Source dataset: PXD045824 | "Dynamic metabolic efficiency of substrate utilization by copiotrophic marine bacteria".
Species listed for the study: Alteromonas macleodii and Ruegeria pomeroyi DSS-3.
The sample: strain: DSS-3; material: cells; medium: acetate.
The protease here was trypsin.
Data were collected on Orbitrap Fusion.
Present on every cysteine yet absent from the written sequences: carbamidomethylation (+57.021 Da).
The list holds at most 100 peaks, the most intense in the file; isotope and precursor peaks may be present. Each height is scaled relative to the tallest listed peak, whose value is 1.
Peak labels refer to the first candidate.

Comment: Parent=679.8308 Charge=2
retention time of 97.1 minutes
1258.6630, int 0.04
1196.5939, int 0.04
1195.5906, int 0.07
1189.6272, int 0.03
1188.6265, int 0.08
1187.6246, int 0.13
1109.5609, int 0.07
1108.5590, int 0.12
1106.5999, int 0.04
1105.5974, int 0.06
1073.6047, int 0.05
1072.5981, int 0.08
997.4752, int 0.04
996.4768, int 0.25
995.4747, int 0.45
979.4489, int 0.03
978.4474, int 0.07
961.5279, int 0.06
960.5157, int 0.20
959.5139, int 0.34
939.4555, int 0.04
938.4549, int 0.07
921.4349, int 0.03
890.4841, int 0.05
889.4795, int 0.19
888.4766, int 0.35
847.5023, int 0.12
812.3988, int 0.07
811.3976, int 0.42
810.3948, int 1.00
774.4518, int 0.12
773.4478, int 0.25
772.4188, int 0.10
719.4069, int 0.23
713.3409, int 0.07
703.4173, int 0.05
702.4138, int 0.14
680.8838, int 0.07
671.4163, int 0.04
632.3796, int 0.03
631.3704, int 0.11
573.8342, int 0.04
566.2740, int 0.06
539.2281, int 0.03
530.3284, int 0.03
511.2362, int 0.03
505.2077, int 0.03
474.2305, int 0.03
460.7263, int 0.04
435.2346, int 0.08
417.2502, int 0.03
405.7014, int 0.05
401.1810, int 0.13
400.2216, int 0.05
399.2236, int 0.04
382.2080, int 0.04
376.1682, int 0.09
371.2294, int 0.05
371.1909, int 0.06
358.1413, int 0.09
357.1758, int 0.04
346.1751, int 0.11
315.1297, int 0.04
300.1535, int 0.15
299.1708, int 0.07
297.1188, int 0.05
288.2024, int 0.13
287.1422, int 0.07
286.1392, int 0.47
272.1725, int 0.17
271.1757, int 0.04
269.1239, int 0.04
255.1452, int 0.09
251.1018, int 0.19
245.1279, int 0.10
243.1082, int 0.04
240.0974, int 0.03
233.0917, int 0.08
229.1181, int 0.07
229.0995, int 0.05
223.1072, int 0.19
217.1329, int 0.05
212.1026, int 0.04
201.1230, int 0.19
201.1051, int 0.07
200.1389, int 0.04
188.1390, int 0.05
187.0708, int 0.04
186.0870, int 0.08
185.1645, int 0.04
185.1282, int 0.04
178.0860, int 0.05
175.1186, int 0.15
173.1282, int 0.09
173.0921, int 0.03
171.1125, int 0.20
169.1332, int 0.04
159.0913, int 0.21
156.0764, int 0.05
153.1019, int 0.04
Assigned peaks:
ion	m/z
y1	175.1186
a2	223.1072
b2-H2O	233.0917
b2	251.1018
y2-NH3	255.1452
y2	272.1725
internal IGQ	299.1708
b3-H2O	346.1751
y5²⁺	357.1758
internal PFM	376.1682
y6²⁺	405.7014
y3	435.2346
internal PFMY	539.2281
y4	566.2740
y5	713.3409
y6	810.3948
y6 isotope	811.3976
y6 2nd isotope	812.3988
y7-NH3	921.4349
y7	938.4549
y7 isotope	939.4555
y8-NH3	978.4474
y8-NH3 isotope	979.4489
y8	995.4747
y8 isotope	996.4768
y8 2nd isotope	997.4752
y9	1108.5590
y9 isotope	1109.5609
y10	1195.5906
y10 isotope	1196.5939
Peptide: YSIGQPFMYPR
Match confidence: 0.99
Mods: none
Formula: C64H91N15O16S
Intensity explained: 40%
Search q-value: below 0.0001
Source protein: Citrate synthase (gltA, Q5LRH1)
Species: Ruegeria pomeroyi
Neutral mass: 1357.647 Da